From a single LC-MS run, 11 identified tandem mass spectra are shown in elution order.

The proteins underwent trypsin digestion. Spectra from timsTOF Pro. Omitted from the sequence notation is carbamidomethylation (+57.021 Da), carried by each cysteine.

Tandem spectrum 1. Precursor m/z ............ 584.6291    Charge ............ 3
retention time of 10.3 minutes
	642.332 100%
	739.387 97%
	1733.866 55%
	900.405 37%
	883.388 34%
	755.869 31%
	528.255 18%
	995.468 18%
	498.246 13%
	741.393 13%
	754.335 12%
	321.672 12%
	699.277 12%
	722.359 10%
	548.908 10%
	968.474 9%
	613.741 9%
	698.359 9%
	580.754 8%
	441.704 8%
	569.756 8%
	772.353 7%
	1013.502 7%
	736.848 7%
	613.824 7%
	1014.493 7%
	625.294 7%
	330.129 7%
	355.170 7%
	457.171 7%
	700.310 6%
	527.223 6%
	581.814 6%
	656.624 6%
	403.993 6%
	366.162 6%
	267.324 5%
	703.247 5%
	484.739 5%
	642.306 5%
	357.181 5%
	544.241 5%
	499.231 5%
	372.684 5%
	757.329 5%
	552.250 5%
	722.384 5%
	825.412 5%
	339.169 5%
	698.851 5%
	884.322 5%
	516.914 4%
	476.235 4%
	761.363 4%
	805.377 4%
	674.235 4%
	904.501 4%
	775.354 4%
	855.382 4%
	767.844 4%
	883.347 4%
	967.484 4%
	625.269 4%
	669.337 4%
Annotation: 642.332 -> b5; 739.387 -> y6; 900.405 -> b7; 883.388 -> b7-NH3; 755.869 -> y12²⁺; 528.255 -> y4-NH3; 995.468 -> b8-H2O; 498.246 -> b8-H2O²⁺; 754.335 -> b6-NH3; 321.672 -> y5²⁺; 722.359 -> y6-NH3; 698.359 -> y11²⁺; 441.704 -> b7-H2O²⁺; 1013.502 -> b8; 625.294 -> b5-NH3; 357.181 -> b3; 544.241 -> int. EREE; 339.169 -> b3-H2O
Suggested sequence: QIDEREEIPPNQQR
Est. probability: 90%
Also possible: none in contention
Mods: none
Chemical formula: C72H118N24O27
Theoretical neutral mass: 1750.8598 Da

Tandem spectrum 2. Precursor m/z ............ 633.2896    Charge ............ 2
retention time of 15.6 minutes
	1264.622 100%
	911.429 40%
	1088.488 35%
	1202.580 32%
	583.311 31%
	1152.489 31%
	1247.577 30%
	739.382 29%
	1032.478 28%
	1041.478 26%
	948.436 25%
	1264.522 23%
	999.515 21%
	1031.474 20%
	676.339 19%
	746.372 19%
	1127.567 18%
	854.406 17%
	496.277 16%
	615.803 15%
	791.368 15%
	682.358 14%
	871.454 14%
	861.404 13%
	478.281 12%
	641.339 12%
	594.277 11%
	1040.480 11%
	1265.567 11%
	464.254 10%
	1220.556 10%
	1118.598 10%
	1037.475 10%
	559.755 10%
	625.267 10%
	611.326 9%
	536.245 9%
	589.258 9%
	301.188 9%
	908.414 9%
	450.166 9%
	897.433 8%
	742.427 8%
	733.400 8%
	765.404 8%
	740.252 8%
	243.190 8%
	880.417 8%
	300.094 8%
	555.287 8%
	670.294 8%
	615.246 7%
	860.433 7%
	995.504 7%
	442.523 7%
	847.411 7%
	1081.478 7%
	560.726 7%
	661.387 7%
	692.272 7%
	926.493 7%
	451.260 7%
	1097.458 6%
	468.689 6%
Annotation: 1088.488 -> y10-CH4SO; 583.311 -> y5; 1152.489 -> y10; 948.436 -> y8; 1031.474 -> y9-CH4SO; 746.372 -> y6; 496.277 -> y4; 861.404 -> y7; 1265.567 -> precursor
Suggested sequence: IGM(ox)SDYSTFTK
Est. probability: 90%
Also possible: none in contention
Mods: oxidation on M3
Chemical formula: C55H84N12O20S
Theoretical neutral mass: 1264.5646 Da

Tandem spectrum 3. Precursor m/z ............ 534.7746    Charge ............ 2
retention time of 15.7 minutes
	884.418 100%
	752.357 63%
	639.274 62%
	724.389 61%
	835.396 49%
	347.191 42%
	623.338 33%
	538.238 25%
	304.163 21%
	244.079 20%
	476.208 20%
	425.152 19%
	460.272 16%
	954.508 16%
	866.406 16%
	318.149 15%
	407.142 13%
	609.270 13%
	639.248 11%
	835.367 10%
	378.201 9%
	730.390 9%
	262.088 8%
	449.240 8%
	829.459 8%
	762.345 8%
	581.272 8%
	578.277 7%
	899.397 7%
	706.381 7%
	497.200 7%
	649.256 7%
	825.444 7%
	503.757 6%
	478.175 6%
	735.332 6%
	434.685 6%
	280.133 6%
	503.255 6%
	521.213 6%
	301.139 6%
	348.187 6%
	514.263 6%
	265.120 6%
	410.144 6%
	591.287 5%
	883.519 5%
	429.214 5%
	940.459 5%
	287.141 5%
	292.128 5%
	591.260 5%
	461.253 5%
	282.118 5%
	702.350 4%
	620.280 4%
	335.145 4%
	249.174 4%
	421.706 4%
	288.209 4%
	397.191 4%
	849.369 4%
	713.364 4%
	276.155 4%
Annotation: 884.418 -> y7; 724.389 -> y6; 347.191 -> y3; 623.338 -> y5; 425.152 -> int. CTY; 460.272 -> y4; 866.406 -> y7-H2O; 609.270 -> b5; 378.201 -> int. TYL; 449.240 -> int. TYLA; 581.272 -> a5; 706.381 -> y6-H2O; 591.260 -> b5-H2O; 276.155 -> y2
Suggested sequence: AICTYLAEK
Est. probability: 99%
Also possible: none in contention
Mods: only the fixed ones
Chemical formula: C47H77N11O15S
Theoretical neutral mass: 1067.5321 Da

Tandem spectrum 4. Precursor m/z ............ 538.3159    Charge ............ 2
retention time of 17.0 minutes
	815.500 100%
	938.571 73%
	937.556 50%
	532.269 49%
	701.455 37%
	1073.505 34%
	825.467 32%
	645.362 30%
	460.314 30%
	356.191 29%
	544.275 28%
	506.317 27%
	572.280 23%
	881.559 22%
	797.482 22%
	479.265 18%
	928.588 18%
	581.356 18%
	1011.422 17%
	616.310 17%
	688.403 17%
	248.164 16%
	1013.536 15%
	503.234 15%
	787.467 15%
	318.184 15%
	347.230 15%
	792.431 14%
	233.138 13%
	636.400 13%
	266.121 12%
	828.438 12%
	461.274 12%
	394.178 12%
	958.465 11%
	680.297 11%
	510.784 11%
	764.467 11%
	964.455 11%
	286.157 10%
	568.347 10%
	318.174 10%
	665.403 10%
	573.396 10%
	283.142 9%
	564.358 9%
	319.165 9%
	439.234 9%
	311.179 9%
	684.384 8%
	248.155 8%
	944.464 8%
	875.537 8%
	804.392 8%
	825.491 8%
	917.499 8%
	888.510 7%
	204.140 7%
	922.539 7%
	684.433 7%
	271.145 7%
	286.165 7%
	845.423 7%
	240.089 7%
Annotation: 815.500 -> y7; 701.455 -> y6; 460.314 -> y4; 356.191 -> int. INQ; 506.317 -> precursor-CH4SO²⁺; 797.482 -> y7-H2O; 928.588 -> y8; 616.310 -> b5; 248.164 -> y2; 503.234 -> b4; 347.230 -> y3; 764.467 -> b7-CH4SO; 665.403 -> b6-CH4SO; 573.396 -> y5; 684.433 -> y6-NH3
Suggested sequence: M(ox)INQLLVTK
Est. probability: 99%
Also possible: none in contention
Mods: oxidation on M1
Chemical formula: C47H86N12O14S
Theoretical neutral mass: 1074.6107 Da

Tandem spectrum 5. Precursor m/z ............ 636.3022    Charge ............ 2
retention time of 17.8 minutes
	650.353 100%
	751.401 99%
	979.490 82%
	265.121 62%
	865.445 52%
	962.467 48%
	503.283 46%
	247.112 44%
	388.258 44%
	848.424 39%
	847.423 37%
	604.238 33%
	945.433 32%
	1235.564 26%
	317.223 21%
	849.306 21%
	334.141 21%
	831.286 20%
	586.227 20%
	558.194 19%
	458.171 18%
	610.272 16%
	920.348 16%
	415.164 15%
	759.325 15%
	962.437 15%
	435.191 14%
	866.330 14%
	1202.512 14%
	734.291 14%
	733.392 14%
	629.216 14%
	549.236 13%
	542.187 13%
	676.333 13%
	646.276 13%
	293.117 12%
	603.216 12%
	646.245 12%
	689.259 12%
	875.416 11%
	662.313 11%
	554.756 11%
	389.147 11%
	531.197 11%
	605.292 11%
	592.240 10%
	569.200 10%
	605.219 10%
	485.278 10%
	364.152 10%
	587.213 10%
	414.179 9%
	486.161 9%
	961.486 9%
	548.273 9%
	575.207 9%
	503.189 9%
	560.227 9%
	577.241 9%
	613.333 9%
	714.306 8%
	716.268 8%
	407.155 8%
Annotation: 650.353 -> y6; 751.401 -> y7; 979.490 -> y9; 265.121 -> a2; 865.445 -> y8; 962.467 -> y9-NH3; 503.283 -> y5; 388.258 -> y4; 848.424 -> y8-NH3; 847.423 -> y8-H2O; 604.238 -> b5-H2O; 317.223 -> y3; 334.141 -> int. FDA; 435.191 -> int. TFDA; 866.330 -> b7-H2O; 733.392 -> y7-H2O; 293.117 -> b2; 389.147 -> b3-H2O; 605.219 -> b5-NH3; 485.278 -> y5-H2O; 364.152 -> int. TFD; 961.486 -> y9-H2O; 503.189 -> b4-H2O; 407.155 -> b3
Suggested sequence: EYNNTFDAIGK
Est. probability: 99%
Also possible: none in contention
Mods: none
Chemical formula: C56H82N14O20
Theoretical neutral mass: 1270.5830 Da

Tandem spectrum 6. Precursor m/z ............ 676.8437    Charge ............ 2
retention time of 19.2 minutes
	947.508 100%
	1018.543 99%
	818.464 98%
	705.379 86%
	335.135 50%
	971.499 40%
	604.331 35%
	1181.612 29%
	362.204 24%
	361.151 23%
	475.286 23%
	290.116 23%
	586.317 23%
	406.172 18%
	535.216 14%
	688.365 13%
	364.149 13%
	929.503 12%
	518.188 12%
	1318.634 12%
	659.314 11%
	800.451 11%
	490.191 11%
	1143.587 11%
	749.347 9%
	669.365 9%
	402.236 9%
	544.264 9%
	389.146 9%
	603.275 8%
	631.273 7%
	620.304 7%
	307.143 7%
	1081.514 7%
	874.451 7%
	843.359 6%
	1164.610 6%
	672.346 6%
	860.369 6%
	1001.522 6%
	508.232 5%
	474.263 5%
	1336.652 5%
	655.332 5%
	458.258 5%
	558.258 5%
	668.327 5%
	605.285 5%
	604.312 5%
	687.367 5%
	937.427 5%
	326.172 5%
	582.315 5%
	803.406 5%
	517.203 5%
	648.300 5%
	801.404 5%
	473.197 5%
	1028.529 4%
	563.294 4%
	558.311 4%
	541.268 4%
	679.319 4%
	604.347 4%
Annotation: 947.508 -> y8; 1018.543 -> y9; 818.464 -> y7; 705.379 -> y6; 335.135 -> b3; 604.331 -> y5; 1181.612 -> y10; 362.204 -> y3; 475.286 -> y4; 586.317 -> y5-H2O; 406.172 -> b4; 535.216 -> b5; 364.149 -> int. YAE; 929.503 -> y8-H2O; 518.188 -> b5-NH3; 800.451 -> y7-H2O; 749.347 -> b7; 389.146 -> b4-NH3; 631.273 -> b6-NH3; 620.304 -> a6; 307.143 -> a3; 1001.522 -> y9-NH3; 458.258 -> y4-NH3; 668.327 -> precursor-NH3²⁺; 687.367 -> y6-H2O; 517.203 -> b5-H2O; 648.300 -> b6
Suggested sequence: GNYAELTELSQK
Est. probability: 99%
Also possible: none in contention
Mods: none
Chemical formula: C58H93N15O22
Theoretical neutral mass: 1351.6620 Da

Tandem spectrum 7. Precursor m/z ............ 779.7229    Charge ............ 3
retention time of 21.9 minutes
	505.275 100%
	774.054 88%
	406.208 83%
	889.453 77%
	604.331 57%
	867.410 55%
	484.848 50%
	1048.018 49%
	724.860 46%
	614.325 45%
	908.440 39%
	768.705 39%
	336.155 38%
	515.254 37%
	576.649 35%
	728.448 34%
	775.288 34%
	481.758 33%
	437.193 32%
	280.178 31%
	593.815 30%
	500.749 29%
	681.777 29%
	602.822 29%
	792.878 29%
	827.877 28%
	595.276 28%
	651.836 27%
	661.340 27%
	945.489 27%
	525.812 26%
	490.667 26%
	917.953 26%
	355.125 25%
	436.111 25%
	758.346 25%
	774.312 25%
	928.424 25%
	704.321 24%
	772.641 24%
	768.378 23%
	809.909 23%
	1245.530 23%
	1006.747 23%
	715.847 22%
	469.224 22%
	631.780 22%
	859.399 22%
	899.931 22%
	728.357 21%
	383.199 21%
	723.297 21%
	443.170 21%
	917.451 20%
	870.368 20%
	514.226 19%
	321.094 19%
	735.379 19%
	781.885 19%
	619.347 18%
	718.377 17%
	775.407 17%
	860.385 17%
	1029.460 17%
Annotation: 505.275 -> y5; 774.054 -> precursor-NH3³⁺; 406.208 -> y4; 889.453 -> y9; 604.331 -> y6; 867.410 -> b16²⁺; 1048.018 -> y20²⁺; 724.860 -> b13²⁺; 908.440 -> b17-NH3²⁺; 481.758 -> b9²⁺; 593.815 -> b11-H2O²⁺; 500.749 -> y10-H2O²⁺; 602.822 -> b11²⁺; 792.878 -> y16-H2O²⁺; 945.489 -> b9-NH3; 917.953 -> y18-H2O²⁺; 355.125 -> b3-NH3; 1245.530 -> y12-NH3; 715.847 -> b13-H2O²⁺; 631.780 -> y12²⁺; 735.379 -> b6; 781.885 -> b14²⁺; 718.377 -> y7; 775.407 -> y8
Suggested sequence: QNELIHGIGIEDENGNVVGSSR
Est. probability: 99%
Also possible: none in contention
Mods: none
Chemical formula: C96H157N31O37
Theoretical neutral mass: 2336.1357 Da

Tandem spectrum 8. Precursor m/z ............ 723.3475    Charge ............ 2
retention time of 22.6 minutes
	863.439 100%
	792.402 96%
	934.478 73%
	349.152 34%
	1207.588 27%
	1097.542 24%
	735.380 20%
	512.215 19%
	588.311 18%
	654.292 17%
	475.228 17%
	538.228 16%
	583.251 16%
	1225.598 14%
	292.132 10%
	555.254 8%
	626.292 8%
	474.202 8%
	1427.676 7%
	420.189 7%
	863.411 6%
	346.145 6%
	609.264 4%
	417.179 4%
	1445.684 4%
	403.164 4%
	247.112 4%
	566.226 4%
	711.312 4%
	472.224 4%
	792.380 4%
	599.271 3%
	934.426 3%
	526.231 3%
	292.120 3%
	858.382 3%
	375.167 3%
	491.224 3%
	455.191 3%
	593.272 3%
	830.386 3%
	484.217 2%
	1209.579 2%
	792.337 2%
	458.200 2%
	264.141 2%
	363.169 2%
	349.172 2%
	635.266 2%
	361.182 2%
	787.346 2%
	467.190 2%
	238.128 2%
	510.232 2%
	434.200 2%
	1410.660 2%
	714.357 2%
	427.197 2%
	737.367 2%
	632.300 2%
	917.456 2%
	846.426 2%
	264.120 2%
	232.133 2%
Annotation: 863.439 -> y8; 792.402 -> y7; 934.478 -> y9; 349.152 -> b3; 1207.588 -> y11-H2O; 1097.542 -> y10; 735.380 -> y6; 512.215 -> b4; 588.311 -> y5; 654.292 -> b6; 475.228 -> y4; 583.251 -> b5; 1225.598 -> y11; 292.132 -> int. YQ; 555.254 -> a5; 626.292 -> a6; 1445.684 -> precursor; 566.226 -> b5-NH3; 711.312 -> b7; 526.231 -> int. YQYA; 858.382 -> b8; 455.191 -> int. YQY; 830.386 -> a8; 458.200 -> y4-NH3; 363.169 -> int. QYA; 361.182 -> y3; 917.456 -> y9-NH3
Suggested sequence: GYQYAAGFLNEGR
Est. probability: 99%
Also possible: none in contention
Mods: none
Chemical formula: C65H92N18O20
Theoretical neutral mass: 1444.6735 Da

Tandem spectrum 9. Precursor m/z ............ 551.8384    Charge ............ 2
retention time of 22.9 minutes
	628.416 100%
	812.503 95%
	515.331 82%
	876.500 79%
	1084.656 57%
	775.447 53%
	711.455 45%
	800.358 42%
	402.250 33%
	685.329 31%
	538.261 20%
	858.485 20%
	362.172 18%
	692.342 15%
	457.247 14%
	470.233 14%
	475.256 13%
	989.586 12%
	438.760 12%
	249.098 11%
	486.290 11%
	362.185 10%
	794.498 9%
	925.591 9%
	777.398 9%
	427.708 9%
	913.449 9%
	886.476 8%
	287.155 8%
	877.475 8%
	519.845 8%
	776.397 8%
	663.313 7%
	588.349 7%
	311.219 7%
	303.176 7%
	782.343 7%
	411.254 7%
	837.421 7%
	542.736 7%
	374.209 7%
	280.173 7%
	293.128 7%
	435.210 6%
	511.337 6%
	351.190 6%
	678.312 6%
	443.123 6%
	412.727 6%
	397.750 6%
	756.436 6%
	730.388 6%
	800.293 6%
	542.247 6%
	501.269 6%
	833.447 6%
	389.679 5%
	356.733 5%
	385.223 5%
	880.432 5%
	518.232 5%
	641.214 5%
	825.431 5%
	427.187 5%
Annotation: 628.416 -> y6; 812.503 -> y8-CH4SO; 515.331 -> y5; 876.500 -> y8; 775.447 -> y7; 711.455 -> y7-CH4SO; 402.250 -> y4; 858.485 -> y8-H2O; 457.247 -> b4-H2O; 475.256 -> b4; 989.586 -> y9; 438.760 -> y8²⁺; 486.290 -> y9-H2O²⁺; 925.591 -> y9-CH4SO; 588.349 -> b5; 303.176 -> y3; 374.209 -> int. M(ox)II; 385.223 -> y4-NH3
Suggested sequence: LLTM(ox)IIVGAR
Est. probability: 99%
Also possible: none in contention
Mods: oxidation on M4
Chemical formula: C49H91N13O13S
Theoretical neutral mass: 1101.6580 Da

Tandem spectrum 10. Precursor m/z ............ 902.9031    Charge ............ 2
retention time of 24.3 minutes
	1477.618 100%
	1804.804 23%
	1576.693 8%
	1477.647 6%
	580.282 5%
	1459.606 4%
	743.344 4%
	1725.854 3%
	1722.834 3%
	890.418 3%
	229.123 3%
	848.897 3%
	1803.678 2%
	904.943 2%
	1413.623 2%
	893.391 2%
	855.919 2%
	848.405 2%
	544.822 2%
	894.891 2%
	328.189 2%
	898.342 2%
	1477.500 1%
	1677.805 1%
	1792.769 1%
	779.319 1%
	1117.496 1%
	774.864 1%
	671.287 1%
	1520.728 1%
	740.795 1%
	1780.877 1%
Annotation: 1477.618 -> y11; 1804.804 -> precursor; 1576.693 -> y12; 580.282 -> y4; 1459.606 -> y11-H2O; 743.344 -> y5; 890.418 -> y6; 1413.623 -> y11-CH4SO; 328.189 -> b3
Suggested sequence: DLVPDM(ox)NNFYNQYR
Est. probability: 90%
Also possible: none in contention
Mods: oxidation on M6
Chemical formula: C79H113N21O26S
Theoretical neutral mass: 1803.7886 Da

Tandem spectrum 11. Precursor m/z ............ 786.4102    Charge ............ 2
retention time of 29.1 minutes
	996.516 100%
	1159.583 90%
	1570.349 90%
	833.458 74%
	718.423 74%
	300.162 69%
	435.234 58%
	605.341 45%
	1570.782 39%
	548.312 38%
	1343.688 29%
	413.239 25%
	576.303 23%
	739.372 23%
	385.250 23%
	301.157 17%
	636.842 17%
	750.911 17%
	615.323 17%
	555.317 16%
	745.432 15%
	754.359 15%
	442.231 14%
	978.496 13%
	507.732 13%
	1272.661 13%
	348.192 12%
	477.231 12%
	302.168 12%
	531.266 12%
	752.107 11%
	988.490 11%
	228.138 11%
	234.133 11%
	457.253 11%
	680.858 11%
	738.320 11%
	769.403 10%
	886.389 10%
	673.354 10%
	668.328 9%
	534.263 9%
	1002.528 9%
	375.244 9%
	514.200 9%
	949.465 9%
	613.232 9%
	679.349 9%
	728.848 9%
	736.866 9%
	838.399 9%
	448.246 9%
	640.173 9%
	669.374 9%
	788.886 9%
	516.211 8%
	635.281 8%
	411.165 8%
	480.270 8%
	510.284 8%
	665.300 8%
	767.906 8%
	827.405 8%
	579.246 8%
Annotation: 996.516 -> y8; 1159.583 -> y9; 833.458 -> y7; 718.423 -> y6; 435.234 -> y3; 605.341 -> y5; 548.312 -> y4; 1343.688 -> y11; 413.239 -> b4; 576.303 -> b5; 739.372 -> b6; 636.842 -> y10²⁺; 978.496 -> y8-H2O; 1272.661 -> y10; 348.192 -> int. ALY; 477.231 -> int. EALY; 949.465 -> b8-H2O; 736.866 -> y12²⁺
Suggested sequence: VEALYYDLGLPYR
Est. probability: 99%
Also possible: none in contention
Mods: none
Chemical formula: C75H110N16O21
Theoretical neutral mass: 1570.8031 Da